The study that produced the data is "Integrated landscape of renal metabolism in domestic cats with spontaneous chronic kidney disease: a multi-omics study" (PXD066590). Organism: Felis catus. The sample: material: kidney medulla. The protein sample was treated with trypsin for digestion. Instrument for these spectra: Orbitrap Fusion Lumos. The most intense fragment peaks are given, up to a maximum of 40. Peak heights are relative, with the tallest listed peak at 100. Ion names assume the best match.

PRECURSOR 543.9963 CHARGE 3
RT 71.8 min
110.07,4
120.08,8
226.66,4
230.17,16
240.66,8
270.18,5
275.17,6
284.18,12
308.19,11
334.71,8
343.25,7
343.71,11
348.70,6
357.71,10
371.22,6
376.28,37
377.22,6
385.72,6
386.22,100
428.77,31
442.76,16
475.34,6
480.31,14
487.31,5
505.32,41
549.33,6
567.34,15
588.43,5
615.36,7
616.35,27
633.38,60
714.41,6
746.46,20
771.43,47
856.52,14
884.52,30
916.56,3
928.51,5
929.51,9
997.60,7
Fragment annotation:
376.28 y1
505.32 y2
633.38 y3
746.46 y4
916.56 y6
343.25 b1
480.31 b2
240.66 b2^2+
567.34 b3
284.18 b3^2+
714.41 b4
357.71 b4^2+
771.43 b5
386.22 b5^2+
884.52 b6
442.76 b6^2+
997.60 b7
487.31 y2-18
615.36 y3-18
616.35 y3-17
308.19 y3-18^2+
549.33 b3-18
275.17 b3-18^2+
348.70 b4-18^2+
377.22 b5-18^2+
856.52 a6
110.07 immonium H
120.08 immonium F
230.17 tag ion
Call: [+229.1629]-IHSFGLIQEK[+229.1629]
Chance of being right: 0.99
Lower-ranked matches: nothing close
Modified residues: a TMT 6/10/11-plex tag on the N-terminus and a TMT 6/10/11-plex tag on K10; Formula: C70[13C]8H126N16[15N]2O19; Monoisotopic mass: 1628.9656 Da; Precursor mass error: +0.9 ppm; Share of listed intensity explained: 85%; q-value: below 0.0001; From protein: Very long-chain specific acyl-CoA dehydrogenase, mitochondrial (ACADVL, A0ABI7XNW4); Location: 373-382; Species: Felis catus; Measured neutral mass: 1628.967 Da; Residues whose order the peaks leave open: none